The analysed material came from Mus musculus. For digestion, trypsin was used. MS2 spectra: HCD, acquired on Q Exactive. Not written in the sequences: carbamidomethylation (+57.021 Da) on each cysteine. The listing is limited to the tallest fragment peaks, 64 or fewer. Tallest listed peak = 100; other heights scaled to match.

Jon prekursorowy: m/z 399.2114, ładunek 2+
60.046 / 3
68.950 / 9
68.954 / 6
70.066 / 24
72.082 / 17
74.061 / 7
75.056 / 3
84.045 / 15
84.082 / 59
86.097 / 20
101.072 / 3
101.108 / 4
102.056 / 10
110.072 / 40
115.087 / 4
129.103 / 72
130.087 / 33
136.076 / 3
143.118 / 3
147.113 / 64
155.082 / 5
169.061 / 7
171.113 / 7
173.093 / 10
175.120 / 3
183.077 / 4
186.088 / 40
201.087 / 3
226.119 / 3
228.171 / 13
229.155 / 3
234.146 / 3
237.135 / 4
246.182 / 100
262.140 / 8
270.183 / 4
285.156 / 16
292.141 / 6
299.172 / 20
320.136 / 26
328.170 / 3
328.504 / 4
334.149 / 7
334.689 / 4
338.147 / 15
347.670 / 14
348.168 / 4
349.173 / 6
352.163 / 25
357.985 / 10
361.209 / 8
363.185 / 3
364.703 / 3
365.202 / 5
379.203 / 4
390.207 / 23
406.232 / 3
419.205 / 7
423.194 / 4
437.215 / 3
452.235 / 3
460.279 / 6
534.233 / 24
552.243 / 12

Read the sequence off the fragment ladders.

The precursor, m/z 399.2114 with charge state 2+, has neutral mass 796.408 Da.

y series from the C-terminal end, starting value H2O + H+ (19.018):
y1 147.113: +128.095 = K
y2 246.182: +99.069 = V
y3 361.209: +115.027 = D
y4 460.279: +99.070 = V
Subtract the last y ion from the whole peptide (MH+): 337.14 = an unassigned stretch

The b-ion series, read from the N-terminus, with a start of 1.007 (one proton):
b2 201.087: +200.080 = perhaps A + E (order unknown)
b3 338.147: +137.060 = H
b4 437.215: +99.068 = V
b5 552.243: +115.028 = D
Step from the final b ion to the whole peptide (MH+ - H2O): 227.16 = perhaps K + V (order unknown)

Together the steps give <gap 200.080>HVDVK, with each open stretch written as its mass.

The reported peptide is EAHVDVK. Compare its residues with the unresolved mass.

The gap of 200.080 is EA, calculated 200.080.
Whole peptide: calculated 796.408 Da, measured 796.408.

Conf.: 99%
Fragment ions: immonium V 72.082; immonium E-H2O 84.045; immonium K-NH3 84.082; immonium K 101.108; a1 102.056; immonium H 110.072; y1-H2O 129.103; y1-NH3 130.087; y1 147.113; a2 173.093; b2-H2O 183.077; b2 201.087; y2-H2O 228.171; y2-NH3 229.155; internal HV 237.135; y2 246.182; y5(2+) 299.172; b3-H2O 320.136; y6(2+) 334.689; b3 338.147; internal HVD 352.163; y3 361.209; precursor-H2O(2+) 390.207; b4-H2O 419.205; b4 437.215; y4 460.279; b5-H2O 534.233; b5 552.243